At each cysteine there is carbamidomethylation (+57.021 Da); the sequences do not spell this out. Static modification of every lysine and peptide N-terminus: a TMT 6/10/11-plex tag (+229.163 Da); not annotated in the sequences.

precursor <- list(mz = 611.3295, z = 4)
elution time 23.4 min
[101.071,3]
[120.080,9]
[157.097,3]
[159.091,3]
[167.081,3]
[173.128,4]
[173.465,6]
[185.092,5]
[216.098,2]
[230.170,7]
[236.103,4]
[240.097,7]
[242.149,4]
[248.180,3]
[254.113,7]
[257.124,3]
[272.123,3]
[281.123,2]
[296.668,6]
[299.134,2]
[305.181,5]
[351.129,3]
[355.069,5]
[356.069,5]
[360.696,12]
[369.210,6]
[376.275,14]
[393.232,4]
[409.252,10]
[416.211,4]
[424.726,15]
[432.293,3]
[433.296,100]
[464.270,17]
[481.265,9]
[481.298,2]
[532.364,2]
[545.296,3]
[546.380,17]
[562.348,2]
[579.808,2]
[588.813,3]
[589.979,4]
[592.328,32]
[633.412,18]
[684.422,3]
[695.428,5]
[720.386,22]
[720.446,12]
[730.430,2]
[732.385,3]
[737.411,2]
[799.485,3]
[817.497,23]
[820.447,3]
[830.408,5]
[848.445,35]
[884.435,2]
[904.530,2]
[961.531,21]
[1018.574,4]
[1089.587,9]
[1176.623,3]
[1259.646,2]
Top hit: YAQQQLQSTFGGSPSSLGK
ID confidence: firm, 99%
Chemical formula: C102[13C]8H174N26[15N]2O34 | Theoretical neutral mass: 2441.2956 Da | Mass error: -2.8 ppm | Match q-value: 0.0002 | From protein: Putative heat shock protein (CTHT_0042100, G0SAF6) | Organism: Chaetomium thermophilum | Observed mass: 2441.289 Da
Explained peaks: imm Q at 101.071 | imm F at 120.080 | internal SP-CO at 157.097 | internal SP-H2O at 167.081 | internal SP at 185.092 | internal QS at 216.098 | tag ion at 230.170 | internal QL at 242.149 | internal SPS-H2O at 254.113 | internal QQ at 257.124 | internal SPS at 272.123 | internal GGSP at 299.134 | y1+ at 376.275 | b1+ at 393.232 | y6++ at 409.252 | y2+ at 433.296 | b2+ at 464.270 | y3+ at 546.380 | b3+ at 592.328 | y4+ at 633.412 | b4+ at 720.386 | y5+ at 720.446 | y13-H2O++ at 732.385 | y6-H2O+ at 799.485 | y6+ at 817.497 | a5+ at 820.447 | b5+ at 848.445 | y7+ at 904.530 | b6+ at 961.531 | y9+ at 1018.574 | b7+ at 1089.587 | b8+ at 1176.623 | b9-H2O+ at 1259.646

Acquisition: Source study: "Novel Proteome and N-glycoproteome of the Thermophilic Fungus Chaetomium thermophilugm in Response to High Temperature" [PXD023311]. Sample organism: Thermochaetoides thermophila. Sample details: strain: CGMCC 3.17990; material: mycelium; medium: CCM medium; time: 3 days growth; temperature: 30, 50 and 55 °C mixed in one TMT set; fraction: 3. Digested with trypsin. Tandem mass spectra were obtained on Q Exactive Plus by means of HCD fragmentation.